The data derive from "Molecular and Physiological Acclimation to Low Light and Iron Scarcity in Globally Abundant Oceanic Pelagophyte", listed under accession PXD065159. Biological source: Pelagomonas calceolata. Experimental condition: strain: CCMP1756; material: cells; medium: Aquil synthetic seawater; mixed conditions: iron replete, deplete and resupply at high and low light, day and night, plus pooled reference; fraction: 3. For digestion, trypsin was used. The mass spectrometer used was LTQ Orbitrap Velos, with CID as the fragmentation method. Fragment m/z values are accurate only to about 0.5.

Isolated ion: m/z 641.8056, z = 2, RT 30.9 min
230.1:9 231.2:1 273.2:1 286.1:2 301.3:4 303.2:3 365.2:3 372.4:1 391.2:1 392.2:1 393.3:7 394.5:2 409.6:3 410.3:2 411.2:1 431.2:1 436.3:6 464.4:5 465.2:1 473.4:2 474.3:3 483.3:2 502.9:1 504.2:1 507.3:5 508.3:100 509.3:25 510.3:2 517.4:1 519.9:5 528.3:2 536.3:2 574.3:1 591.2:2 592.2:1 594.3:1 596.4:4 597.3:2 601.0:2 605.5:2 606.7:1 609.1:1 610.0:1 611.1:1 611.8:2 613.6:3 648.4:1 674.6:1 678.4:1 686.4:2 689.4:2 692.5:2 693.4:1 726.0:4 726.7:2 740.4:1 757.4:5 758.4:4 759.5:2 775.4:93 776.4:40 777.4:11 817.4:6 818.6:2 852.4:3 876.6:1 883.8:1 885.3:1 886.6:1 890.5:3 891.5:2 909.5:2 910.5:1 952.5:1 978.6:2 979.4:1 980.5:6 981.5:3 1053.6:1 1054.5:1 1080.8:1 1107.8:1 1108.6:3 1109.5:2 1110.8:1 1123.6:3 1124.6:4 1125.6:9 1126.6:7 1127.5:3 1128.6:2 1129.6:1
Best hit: [TMT6plex]-YDPSC[Carbamidomethyl]GAQR
Probability correct: 99%
Formula: C50[13C]4H84N15[15N]O18S
Theoretical neutral mass: 1281.5975 Da
Mass error: -0.6 ppm
Cleavages seen: 7 of 8
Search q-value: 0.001
Order taken from the database: G6-A7
Peak labels: y2 303.2; a1 365.2; b1 393.3; b2 508.3; b2 isotope 509.3; y5 591.2; b3 605.5; b4 692.5; b4 isotope 693.4; y7-H2O 757.4; y7 775.4; y7 isotope 776.4; b5 852.4; y8 890.5; b7 980.5; b7 isotope 981.5; b8 1108.6; b8 isotope 1109.5